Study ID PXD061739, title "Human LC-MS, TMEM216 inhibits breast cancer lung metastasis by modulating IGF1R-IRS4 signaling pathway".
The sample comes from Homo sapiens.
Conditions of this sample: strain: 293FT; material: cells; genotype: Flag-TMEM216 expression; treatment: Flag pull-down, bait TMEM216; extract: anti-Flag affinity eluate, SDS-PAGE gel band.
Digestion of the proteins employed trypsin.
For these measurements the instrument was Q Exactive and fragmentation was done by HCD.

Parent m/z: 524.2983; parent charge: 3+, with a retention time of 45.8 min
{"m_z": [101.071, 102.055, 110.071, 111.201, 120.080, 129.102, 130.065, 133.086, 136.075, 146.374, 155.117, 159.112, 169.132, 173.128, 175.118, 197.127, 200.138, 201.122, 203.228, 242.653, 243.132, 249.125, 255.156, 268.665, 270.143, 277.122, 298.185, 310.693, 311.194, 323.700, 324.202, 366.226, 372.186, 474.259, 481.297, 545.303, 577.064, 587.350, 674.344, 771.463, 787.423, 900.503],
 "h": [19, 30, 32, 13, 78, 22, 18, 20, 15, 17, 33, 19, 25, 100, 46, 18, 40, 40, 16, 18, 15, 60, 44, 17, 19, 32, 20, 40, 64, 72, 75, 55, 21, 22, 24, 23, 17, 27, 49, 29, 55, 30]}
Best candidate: SISVQGVILEEQLR [very likely, 90%]
Formula: C68H119N19O23
Error: +0.3 ppm
Matched intensity: 30%
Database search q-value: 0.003
Source protein: Protein MMS22-like (MMS22L, Q6ZRQ5)
Location: 390-403
Taxon: Homo sapiens
Neutral mass: 1569.873 Da
Peak annotations: 173.128 = a2, 787.423 = y6, 674.344 = y5, 175.118 = y1, 201.122 = b2, 102.055 = E immonium, 900.503 = y7, 545.303 = y4, 372.186 = SVQG internal, 101.071 = Q immonium, 270.143 = b3-H2O